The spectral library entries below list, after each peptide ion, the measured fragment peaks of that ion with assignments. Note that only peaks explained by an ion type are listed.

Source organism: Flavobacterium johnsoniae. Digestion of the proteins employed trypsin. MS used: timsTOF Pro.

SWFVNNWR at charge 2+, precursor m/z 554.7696
246.1237=99 (a2)
274.1149=170 (b2)
475.2432=26 (y3)
502.7423=26 (y7-NH3++)
520.2542=23 (b4)
589.2855=451 (y4)
616.2983=35 (b5-H2O)
671.3269=33 (y5-NH3)
688.3499=552 (y5)
835.4239=999 (y6)
Confidence: 0.99

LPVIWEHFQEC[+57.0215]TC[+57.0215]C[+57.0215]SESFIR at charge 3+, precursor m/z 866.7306
310.2113=16 (b3)
423.2979=17 (b4)
435.2696=21 (y3)
724.7852=16 (y11++)
738.3837=16 (y6)
860.7196=56 (parent-H2O+++)
875.4842=18 (b7)
898.4126=29 (y7)
995.3887=19 (y15++)
1144.9796=15 (y17++)
1147.0005=13 (b18-H2O++)
1155.9902=12 (b18++)
1185.9984=17 (y18-NH3++)
1243.0337=18 (y19++)
2175.8772=59 (y16)
2598.1582=999 (parent)
Confidence: 0.90